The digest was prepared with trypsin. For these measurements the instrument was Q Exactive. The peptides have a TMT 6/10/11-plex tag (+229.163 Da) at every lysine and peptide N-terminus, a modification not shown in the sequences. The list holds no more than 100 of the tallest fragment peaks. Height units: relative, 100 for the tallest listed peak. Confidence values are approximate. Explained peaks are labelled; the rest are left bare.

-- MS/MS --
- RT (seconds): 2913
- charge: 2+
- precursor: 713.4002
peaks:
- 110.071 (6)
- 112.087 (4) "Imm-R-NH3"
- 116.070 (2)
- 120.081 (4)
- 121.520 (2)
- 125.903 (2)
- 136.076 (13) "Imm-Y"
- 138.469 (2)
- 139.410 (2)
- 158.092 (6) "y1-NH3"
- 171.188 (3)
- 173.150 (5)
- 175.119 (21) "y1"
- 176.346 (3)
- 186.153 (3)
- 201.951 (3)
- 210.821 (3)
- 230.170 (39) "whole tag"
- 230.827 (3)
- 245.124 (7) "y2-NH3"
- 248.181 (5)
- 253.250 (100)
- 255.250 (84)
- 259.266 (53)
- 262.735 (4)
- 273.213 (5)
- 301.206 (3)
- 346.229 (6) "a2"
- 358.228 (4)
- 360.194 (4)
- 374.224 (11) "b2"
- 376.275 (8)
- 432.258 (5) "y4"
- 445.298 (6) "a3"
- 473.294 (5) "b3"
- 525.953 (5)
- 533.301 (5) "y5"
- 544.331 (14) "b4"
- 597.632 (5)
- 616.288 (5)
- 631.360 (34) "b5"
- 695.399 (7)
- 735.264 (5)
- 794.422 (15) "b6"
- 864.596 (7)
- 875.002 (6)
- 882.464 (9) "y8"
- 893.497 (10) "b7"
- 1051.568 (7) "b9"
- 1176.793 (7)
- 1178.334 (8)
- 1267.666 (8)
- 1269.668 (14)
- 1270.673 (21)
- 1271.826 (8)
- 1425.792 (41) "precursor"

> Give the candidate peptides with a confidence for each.
GSVASYVTGISR (0.99)

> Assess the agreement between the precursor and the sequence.
Referenced to the computed m/z of 713.3986, the error is +2.3 ppm.